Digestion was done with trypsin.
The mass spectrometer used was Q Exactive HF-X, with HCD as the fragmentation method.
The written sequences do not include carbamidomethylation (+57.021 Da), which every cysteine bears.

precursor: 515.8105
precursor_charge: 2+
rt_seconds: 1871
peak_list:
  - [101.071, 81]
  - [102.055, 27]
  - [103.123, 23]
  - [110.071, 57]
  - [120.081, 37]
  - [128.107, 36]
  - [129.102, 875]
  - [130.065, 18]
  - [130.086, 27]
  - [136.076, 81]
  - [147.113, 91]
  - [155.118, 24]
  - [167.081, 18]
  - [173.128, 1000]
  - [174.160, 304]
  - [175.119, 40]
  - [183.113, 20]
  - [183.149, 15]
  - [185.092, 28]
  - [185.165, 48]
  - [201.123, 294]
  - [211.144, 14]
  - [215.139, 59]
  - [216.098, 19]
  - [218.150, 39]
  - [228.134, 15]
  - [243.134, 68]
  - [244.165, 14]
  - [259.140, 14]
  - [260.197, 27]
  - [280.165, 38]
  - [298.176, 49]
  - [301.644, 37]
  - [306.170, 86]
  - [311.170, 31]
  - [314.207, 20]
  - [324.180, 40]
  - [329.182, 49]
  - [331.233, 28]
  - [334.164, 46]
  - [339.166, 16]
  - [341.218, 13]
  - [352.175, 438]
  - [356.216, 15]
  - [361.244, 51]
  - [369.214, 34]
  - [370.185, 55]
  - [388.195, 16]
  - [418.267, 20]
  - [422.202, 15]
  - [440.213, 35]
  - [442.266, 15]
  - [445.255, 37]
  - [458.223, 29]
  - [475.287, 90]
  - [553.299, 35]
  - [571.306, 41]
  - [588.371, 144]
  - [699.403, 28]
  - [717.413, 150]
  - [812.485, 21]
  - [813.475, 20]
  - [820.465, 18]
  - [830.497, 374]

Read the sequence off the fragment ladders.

The uncharged mass of the precursor at m/z 515.8105 (2+) is 1029.606 Da.

Here is the y series, read from the C-terminus and starting from water plus a proton (19.018):
y1 147.113: +128.095 = K
y2 260.197: +113.084 = L/I
y3 361.244: +101.047 = T
y4 475.287: +114.043 = N
y5 588.371: +113.084 = L/I
y6 717.413: +129.042 = E
y7 830.497: +113.084 = L/I
Taking the last y ion from MH+ leaves 200.12 = possibly L/I + S, or T + V (order not shown)

The b ladder begins at 1.007 (a proton) and is read from the N-terminus:
b2 201.123: +200.116 = possibly L/I + S, or T + V (order not shown)
b3 314.207: +113.084 = L/I

These steps get as far as <200.116>LELNTLK, leaving the gaps open. Any L could be I.

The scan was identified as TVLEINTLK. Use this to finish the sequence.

The gap of 200.116 is TV, calculated 200.116.
Its calculated mass is 1029.607 Da, and the precursor gives 1029.606.

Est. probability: 99%
Fragment annotation: 147.113 [y1]; 260.197 [y2]; 361.244 [y3]; 475.287 [y4]; 588.371 [y5]; 717.413 [y6]; 830.497 [y7]; 201.123 [b2]; 314.207 [b3]; 129.102 [y1-H2O]; 130.086 [y1-NH3]; 699.403 [y6-H2O]; 812.485 [y7-H2O]; 813.475 [y7-NH3]; 183.113 [b2-H2O]; 173.128 [a2]; 215.139 [internal-TL]; 216.098 [internal-NT]; 228.134 [internal-IN]; 243.134 [internal-LE]; 311.170 [internal-INT-H2O]; 329.182 [internal-INT]; 356.216 [internal-LEI]; 442.266 [internal-INTL]; 458.223 [internal-EINT]; 102.055 [immonium E]